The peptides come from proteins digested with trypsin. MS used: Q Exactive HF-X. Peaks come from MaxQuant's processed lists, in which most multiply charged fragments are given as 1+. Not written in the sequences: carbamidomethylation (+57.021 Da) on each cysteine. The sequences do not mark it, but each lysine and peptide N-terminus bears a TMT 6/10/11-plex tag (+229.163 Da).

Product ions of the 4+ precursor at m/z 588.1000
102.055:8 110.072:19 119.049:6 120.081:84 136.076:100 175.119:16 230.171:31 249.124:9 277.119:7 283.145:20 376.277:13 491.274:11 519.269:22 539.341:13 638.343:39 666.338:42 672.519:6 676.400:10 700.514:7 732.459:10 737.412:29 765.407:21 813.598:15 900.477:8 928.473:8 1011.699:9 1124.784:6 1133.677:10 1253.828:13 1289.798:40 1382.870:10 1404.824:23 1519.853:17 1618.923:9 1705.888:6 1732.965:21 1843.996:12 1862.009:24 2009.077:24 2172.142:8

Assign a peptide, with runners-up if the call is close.
1. KIIPTLEEYQHYK, probability 99%

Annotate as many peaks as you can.
y1 at 376.277 | y2 at 539.341 | y3 at 676.400 | b2 at 700.514 | b3 at 813.598 | b5 at 1011.699 | b6 at 1124.784 | b7 at 1253.828 | b8 at 1382.870 | a2 at 672.519 | Imm-E at 102.055 | Imm-H at 110.072 | Imm-Y at 136.076 | intact tag at 230.171

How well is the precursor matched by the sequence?
The calculated m/z comes out at 588.1001, for an error of -0.2 ppm.

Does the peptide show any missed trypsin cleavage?
Missed sites: 1, after K1.

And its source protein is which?
Isoform 3 of Heterogeneous nuclear ribonucleoprotein K (HNRNPK, P61978-3), residues 103 to 115.

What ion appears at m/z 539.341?
You are looking at y2 at m/z 539.341, which corresponds to the last 2 residues (YK), charge 1+.